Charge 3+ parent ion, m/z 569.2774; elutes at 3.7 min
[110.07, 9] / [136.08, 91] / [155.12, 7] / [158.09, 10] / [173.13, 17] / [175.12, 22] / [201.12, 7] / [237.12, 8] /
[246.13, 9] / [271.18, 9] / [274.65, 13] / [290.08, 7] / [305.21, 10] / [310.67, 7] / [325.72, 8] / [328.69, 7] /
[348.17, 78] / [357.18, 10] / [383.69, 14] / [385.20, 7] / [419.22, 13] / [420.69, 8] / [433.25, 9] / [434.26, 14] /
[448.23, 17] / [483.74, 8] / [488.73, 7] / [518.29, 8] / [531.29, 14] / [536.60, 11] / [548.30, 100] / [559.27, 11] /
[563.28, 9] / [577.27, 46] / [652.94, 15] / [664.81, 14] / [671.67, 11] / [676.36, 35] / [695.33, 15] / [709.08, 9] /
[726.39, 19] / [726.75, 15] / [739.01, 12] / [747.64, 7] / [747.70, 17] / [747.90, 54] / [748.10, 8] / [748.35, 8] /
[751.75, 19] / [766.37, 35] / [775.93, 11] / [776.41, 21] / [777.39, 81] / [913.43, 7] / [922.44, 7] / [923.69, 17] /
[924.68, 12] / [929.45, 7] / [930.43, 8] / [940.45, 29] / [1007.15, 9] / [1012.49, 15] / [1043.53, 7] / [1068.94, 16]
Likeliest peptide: (tmtpro)-ENM(ox)AYTVEC(cam)LR
Match confidence: very high, 99%
Theoretical neutral mass: 1704.8136 Da; Intensity explained: 44%; Cleavages seen: 8 of 10; Source protein: Cytochrome b-c1 complex subunit 2, mitochondrial (UQCRC2, P22695); Taxon: Homo sapiens; Neutral mass: 1704.810 Da; Residues whose order the peaks leave open: T6-V7, C9-L10
Assignments: 175.12 (y1); 448.23 (y3); 577.27 (y4); 777.39 (y6); 940.45 (y7); 434.26 (b1); 548.30 (b2); 695.33 (b3); 766.37 (b4); 158.09 (y1-NH3); 271.18 (y2-NH3); 922.44 (y7-H2O); 173.13 (int. TV-CO); 201.12 (int. TV); 136.08 (imm(Y)); 305.21 (tag ion)

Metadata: Derived from Homo sapiens. Recorded for this sample: run type: fraction series; material: spinal cord tissue; extract: high-pH reversed-phase peptide fraction; fraction: 60. The protease here was trypsin. The mass spectrometer used was Orbitrap Astral, with HCD as the fragmentation method.